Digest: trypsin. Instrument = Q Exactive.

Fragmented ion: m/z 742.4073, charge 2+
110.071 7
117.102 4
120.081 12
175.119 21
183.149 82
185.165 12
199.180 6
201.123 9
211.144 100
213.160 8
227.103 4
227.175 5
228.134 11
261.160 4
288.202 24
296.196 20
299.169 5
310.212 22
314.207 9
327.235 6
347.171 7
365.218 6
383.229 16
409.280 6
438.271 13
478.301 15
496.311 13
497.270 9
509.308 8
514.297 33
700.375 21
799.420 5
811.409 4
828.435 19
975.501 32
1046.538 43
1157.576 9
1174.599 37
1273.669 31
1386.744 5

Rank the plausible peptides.
PLVQAFQWPEIR
ID confidence: 99%

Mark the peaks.
y1 (175.119), y2 (288.202), y4 (514.297), y5 (700.375), y6 (828.435), y7 (975.501), y8 (1046.538), y9 (1174.599), y10 (1273.669), y11 (1386.744), b2 (211.144), b3 (310.212), b4 (438.271), b5 (509.308), y4-NH3 (497.270), y6-NH3 (811.409), y9-NH3 (1157.576), a2 (183.149), internal-LV-CO (185.165), internal-LV (213.160), internal-PE (227.103), internal-VQ (228.134), internal-VQA (299.169), internal-QAF (347.171), imm F (120.081)

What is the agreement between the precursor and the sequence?
Taking 742.4064 as the calculated m/z, the error equals +1.2 ppm.

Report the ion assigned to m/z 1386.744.
What appears at m/z 1386.744 is y11, namely the last 11 residues (LVQAFQWPEIR), charge 1+.